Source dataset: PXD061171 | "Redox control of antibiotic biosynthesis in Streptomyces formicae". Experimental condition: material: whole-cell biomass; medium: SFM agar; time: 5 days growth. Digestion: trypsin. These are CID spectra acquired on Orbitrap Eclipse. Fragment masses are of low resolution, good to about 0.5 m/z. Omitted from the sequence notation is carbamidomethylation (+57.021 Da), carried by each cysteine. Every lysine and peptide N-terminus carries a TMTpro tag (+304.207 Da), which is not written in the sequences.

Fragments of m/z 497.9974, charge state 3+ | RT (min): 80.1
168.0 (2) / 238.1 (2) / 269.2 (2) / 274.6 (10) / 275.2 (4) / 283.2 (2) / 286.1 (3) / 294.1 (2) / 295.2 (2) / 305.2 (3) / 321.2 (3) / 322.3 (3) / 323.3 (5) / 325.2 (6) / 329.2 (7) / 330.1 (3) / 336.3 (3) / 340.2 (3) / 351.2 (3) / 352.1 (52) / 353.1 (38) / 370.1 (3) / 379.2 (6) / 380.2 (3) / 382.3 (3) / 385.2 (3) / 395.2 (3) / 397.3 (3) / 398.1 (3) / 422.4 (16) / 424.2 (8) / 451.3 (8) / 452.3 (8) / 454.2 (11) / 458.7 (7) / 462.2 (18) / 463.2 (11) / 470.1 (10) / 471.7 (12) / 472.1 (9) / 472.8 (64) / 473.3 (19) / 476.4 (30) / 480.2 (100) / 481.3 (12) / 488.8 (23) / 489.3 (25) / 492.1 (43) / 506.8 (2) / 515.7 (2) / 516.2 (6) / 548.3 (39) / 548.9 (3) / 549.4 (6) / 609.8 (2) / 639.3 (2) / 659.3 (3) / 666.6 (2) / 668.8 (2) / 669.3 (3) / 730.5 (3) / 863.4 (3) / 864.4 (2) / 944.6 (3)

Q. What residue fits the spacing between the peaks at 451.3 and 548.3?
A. Taking the difference yields 97.0, in agreement with proline (P), residue mass 97.1.

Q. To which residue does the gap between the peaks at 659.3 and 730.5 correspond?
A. The gap is 71.2, which matches alanine (A), residue mass 71.0.

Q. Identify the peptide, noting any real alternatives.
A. ALGIALTPK
Certainty: secure

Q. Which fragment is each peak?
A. 274.6 = y2(2+); 422.4 = b6(2+); 451.3 = y1; 472.8 = b7(2+); 489.3 = b2; 492.1 = precursor-H2O(3+); 548.3 = y2; 659.3 = b4; 730.5 = b5; 944.6 = b7

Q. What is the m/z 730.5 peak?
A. m/z 730.5 is b5: the first 5 residues (ALGIA), charge 1+.

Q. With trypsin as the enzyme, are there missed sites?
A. None.

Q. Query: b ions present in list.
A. b2, b4, b5, b6 and b7.